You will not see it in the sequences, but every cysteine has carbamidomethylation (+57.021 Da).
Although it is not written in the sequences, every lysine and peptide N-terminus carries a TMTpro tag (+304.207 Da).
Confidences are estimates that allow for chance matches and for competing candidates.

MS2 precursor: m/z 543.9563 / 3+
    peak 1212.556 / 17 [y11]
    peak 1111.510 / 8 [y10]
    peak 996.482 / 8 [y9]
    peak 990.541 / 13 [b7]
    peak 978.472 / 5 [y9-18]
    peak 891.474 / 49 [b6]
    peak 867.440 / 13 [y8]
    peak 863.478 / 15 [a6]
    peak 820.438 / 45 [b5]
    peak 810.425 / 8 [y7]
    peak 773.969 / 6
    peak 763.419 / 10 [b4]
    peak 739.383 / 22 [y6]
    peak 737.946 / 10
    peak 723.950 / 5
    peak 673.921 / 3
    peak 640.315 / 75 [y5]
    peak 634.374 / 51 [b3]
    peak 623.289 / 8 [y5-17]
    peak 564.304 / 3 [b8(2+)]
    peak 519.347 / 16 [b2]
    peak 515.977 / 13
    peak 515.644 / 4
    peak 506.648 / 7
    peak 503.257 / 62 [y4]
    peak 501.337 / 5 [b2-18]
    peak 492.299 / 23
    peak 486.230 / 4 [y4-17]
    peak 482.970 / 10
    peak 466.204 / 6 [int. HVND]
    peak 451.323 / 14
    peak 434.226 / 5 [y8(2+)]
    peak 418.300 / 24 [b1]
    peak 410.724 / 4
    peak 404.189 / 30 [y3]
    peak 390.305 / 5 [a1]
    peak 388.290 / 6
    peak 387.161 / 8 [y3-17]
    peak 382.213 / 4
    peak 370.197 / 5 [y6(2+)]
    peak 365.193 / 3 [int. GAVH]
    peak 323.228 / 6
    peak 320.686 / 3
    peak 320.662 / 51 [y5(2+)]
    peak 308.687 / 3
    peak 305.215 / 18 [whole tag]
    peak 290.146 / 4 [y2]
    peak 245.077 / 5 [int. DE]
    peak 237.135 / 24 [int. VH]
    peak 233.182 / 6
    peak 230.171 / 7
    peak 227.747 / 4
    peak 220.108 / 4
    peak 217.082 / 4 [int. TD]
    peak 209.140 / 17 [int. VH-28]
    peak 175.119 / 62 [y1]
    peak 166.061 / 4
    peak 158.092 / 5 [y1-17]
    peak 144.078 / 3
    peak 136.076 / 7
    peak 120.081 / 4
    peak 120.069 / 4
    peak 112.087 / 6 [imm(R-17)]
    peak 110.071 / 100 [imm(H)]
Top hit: LTDEGAVHVNDR - 0.99
Elemental formula: C62[13C]7H113N19[15N]2O24
Mass error: +1.7 ppm
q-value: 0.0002
Precursor neutral mass: 1628.847 Da
Residues whose order the peaks leave open: none

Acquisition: The sample is from Homo sapiens. Experimental condition: material: cells. Proteolysis: trypsin. Frag. method: HCD.